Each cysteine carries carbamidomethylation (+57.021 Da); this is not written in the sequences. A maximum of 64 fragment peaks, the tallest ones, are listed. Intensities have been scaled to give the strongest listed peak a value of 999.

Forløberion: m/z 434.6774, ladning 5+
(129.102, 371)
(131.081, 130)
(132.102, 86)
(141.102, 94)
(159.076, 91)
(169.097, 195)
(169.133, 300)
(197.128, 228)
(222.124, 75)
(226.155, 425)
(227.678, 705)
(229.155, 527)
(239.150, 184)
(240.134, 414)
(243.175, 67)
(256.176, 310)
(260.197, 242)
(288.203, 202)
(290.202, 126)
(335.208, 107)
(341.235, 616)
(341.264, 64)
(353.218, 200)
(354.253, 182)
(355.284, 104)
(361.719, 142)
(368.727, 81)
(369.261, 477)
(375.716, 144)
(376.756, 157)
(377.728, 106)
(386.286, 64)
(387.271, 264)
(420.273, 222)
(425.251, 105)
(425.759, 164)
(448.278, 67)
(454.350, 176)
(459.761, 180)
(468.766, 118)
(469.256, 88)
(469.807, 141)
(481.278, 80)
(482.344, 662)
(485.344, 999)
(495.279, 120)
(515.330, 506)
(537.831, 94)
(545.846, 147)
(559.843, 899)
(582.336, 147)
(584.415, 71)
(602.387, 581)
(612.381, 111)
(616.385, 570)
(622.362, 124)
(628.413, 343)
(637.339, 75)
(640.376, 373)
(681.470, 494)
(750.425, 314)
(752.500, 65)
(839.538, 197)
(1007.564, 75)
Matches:
1. VRLIPAPRGTGIVSAPVPKKL, probability 99%
Theoretical neutral mass: 2168.3521 Da; Intensity explained: 56%; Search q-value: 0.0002; From protein: Small ribosomal subunit protein uS5 (RPS2, P15880); Organism: Homo sapiens; Precursor neutral mass: 2168.351 Da; Order taken from the database: V1-R2, A6-G11, P18-K19
Fragment annotation:
131.08 internal-GT-CO
132.10 y1
141.10 internal-PA-CO
159.08 internal-GT
169.10 internal-PA
169.13 internal-PV-CO
197.13 internal-PV
226.16 internal-PK
239.15 b2-NH3
243.18 y4++
256.18 b2
260.20 y2
290.20 b5++
341.24 y6++
341.26 a3
354.25 internal-PKK
369.26 b3
376.76 y7++
420.27 y8++
454.35 a4
469.81 y9++
482.34 b4
485.34 y4
545.85 y11-H2O++
559.84 b11++
582.34 internal-PRGTGI
584.42 y5
616.39 b12++
681.47 y6
752.50 y7
839.54 y8

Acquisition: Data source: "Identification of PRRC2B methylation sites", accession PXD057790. The sample was sourced from Homo sapiens. Conditions of this sample: strain: HEK 293T; extract: chymotrypsin digest. The protease here was chymotrypsin. Peptides were fragmented with HCD and the spectra were recorded on Q Exactive.